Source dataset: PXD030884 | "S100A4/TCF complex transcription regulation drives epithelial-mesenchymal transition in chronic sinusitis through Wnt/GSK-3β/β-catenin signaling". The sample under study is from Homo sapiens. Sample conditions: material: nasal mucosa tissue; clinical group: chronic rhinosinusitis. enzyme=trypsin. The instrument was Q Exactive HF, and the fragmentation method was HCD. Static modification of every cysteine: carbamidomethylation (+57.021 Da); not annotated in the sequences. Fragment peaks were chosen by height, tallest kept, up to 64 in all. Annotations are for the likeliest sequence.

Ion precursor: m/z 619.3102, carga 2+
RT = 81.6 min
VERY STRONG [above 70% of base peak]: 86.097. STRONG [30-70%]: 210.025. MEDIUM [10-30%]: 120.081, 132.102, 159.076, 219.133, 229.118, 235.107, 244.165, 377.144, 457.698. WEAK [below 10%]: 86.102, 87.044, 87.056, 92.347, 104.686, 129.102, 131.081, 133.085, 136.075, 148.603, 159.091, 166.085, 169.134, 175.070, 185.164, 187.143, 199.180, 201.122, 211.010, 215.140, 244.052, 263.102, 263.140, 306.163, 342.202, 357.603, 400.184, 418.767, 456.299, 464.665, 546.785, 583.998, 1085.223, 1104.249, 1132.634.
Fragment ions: 132.102 y1 +L; 219.133 y2 +S; 306.163 y3 +S; 263.102 b2 +DF; 377.144 b3 +N; 201.122 y2-18; 235.107 a2; 175.070 SS internal; 187.143 LT-28 internal; 215.140 LT internal; 86.097 L/I immonium; 87.056 N immonium; 120.081 F immonium
Proposed sequence: DFNMPLTISSL
Assignment confidence: 99%
Molecular formula: C55H88N12O18S
Mass error: -0.1 ppm
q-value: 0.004
Taxon: Homo sapiens
Observed mass: 1236.606 Da